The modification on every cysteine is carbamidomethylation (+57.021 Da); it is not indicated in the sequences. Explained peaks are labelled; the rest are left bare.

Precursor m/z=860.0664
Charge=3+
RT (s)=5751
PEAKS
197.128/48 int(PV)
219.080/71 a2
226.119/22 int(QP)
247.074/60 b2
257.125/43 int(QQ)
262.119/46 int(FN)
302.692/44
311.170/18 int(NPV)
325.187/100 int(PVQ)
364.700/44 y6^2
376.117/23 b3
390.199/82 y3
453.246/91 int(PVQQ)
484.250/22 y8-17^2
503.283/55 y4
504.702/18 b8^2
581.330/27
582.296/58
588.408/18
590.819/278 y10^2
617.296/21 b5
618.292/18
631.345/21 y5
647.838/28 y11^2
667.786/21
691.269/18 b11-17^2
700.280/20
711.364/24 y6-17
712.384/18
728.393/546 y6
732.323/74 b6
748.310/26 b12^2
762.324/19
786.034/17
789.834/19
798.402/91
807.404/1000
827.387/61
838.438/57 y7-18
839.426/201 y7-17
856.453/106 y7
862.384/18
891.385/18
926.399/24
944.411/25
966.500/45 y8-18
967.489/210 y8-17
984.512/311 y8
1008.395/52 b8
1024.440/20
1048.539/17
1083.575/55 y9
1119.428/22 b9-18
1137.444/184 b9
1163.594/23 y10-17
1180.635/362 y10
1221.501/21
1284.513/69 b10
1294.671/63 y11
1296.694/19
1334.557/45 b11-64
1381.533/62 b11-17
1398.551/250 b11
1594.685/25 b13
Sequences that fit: {"DMEKLDEM(ox)EFNPVQQPQLNEK": 0.99}
Calculated monoisotopic mass: 2577.1727 Da | Intensity explained: 71% | Backbone bonds with an ion: 15 of 20 | From protein: WW domain-binding protein 11 (WBP11, Q9Y2W2) | Residues: 56-76 | Species: Homo sapiens | Precursor neutral mass: 2577.177 Da

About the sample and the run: Sample: Homo sapiens. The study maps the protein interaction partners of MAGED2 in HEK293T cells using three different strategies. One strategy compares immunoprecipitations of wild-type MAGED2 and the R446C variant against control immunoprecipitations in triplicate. Sample conditions: strain: HEK293T; material: cells. Proteins were proteolysed with trypsin. The experiment used HCD for fragmentation.